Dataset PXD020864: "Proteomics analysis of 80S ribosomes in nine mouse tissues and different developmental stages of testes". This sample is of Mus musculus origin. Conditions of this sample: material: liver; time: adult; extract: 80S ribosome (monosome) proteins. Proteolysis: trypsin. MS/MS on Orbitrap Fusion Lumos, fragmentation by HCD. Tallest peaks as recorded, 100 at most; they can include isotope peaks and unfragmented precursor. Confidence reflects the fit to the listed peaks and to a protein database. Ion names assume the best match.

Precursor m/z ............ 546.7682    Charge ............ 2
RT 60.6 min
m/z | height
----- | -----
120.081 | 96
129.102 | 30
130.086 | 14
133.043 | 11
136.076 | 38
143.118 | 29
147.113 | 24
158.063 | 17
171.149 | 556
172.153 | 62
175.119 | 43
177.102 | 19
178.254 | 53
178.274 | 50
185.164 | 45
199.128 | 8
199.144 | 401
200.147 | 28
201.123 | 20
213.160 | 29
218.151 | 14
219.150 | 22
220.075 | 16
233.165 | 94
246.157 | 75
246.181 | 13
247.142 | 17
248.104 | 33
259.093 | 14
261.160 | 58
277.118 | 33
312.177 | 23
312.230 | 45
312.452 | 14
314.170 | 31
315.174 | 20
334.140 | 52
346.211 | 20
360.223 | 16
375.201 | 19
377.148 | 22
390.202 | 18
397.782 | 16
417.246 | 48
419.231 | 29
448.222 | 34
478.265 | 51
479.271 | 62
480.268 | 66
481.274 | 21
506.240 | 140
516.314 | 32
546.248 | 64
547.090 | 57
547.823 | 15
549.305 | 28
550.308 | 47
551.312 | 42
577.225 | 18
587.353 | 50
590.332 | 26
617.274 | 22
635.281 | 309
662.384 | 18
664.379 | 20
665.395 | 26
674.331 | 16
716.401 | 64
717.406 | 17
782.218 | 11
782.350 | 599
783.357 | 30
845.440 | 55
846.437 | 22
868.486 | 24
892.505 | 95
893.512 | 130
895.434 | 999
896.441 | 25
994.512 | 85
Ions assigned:
- y1, 147.113
- y2, 218.151
- y4, 346.211
- y5, 417.246
- y6, 516.314
- y7, 587.353
- y8, 716.401
- y9, 845.440
- b2, 248.104
- b3, 377.148
- b5, 577.225
- y1-H2O, 129.102
- y1-NH3, 130.086
- y2-NH3, 201.123
- immonium F, 120.081
- y8 isotope, 717.406
- y9 isotope, 846.437
Interpretation: [+43.0058]-GFEEAVAAGAK (40%)
Observed mass: 1091.522 Da